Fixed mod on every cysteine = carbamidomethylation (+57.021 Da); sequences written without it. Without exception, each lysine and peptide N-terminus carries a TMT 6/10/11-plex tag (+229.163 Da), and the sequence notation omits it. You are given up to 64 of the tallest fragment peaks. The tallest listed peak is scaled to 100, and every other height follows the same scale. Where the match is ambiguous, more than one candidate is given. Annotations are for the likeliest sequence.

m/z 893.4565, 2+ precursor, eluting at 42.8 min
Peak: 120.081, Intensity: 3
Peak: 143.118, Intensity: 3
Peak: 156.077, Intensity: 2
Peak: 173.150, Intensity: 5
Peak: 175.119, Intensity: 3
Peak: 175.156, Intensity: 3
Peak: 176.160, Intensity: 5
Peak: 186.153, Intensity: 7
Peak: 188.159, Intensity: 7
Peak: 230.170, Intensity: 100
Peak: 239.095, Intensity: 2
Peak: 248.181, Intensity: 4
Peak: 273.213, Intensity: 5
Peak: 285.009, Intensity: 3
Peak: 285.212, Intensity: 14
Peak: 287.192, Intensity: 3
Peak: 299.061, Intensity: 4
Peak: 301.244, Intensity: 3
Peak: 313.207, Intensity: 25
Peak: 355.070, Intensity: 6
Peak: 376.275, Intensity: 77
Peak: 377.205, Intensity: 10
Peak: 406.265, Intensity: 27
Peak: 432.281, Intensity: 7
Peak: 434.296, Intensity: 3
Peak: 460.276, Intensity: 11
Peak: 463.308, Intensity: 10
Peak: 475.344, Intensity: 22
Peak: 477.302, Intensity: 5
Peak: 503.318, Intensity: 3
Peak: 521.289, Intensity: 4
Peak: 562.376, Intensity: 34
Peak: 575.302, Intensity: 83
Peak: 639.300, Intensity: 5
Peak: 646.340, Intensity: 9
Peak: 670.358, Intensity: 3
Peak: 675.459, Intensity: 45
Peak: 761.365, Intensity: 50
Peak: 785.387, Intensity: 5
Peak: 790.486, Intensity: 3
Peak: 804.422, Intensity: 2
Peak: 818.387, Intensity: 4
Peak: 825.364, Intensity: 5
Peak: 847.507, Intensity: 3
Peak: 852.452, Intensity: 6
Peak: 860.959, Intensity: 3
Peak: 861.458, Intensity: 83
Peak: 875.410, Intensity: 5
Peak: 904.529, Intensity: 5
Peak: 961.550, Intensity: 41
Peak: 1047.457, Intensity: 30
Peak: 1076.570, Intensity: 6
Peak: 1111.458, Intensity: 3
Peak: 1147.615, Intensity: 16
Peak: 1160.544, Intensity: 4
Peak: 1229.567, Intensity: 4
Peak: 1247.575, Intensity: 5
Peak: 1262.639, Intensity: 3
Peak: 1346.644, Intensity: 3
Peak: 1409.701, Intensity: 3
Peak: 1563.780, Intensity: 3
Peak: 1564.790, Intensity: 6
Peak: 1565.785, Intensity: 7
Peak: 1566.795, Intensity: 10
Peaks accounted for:
m/z 376.275: y1
m/z 475.344: y2
m/z 562.376: y3
m/z 675.459: y4
m/z 790.486: y5
m/z 847.507: y6
m/z 904.529: y7
m/z 961.550: y8
m/z 1076.570: y9
m/z 1147.615: y10
m/z 1262.639: y11
m/z 1409.701: y12
m/z 377.205: b1
m/z 639.300: b3
m/z 825.364: b5
m/z 1111.458: b9
m/z 460.276: b2-CH4SO
m/z 575.302: b3-CH4SO
m/z 646.340: b4-CH4SO
m/z 761.365: b5-CH4SO
m/z 818.387: b6-CH4SO
m/z 875.410: b7-CH4SO
m/z 1047.457: b9-CH4SO
m/z 1160.544: b10-CH4SO
m/z 1247.575: b11-CH4SO
m/z 1346.644: b12-CH4SO
m/z 861.458: p-CH4SO 2+
m/z 120.081: immonium F
m/z 230.170: cleaved tag
Potential peptides:
#1 M(ox)FDADGGGDISVK 0.99
Chemical formula: C71[13C]8H126N16[15N]2O26S
Calculated mass: 1784.9020 Da
Mass error: -2.0 ppm
Intensity explained: 76%
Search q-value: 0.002
Source protein: Troponin C, skeletal muscle (Tnnc2, P20801)
Precursor neutral mass: 1784.898 Da
Order not shown by the fragments: none

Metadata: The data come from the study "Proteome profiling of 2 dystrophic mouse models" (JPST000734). The biological source of the sample is Mus musculus. Recorded for this sample: strain: C57BL/6 background; material: tibialis anterior muscle; health: mixed: healthy and Duchenne muscular dystrophy models; time: 16 weeks of age; multiplexed genotypes: wild type, mdx, mdx52 (3 mice each); fraction: IEF fraction 09. Protease used: trypsin. Instrument: Q Exactive (fragmentation by HCD).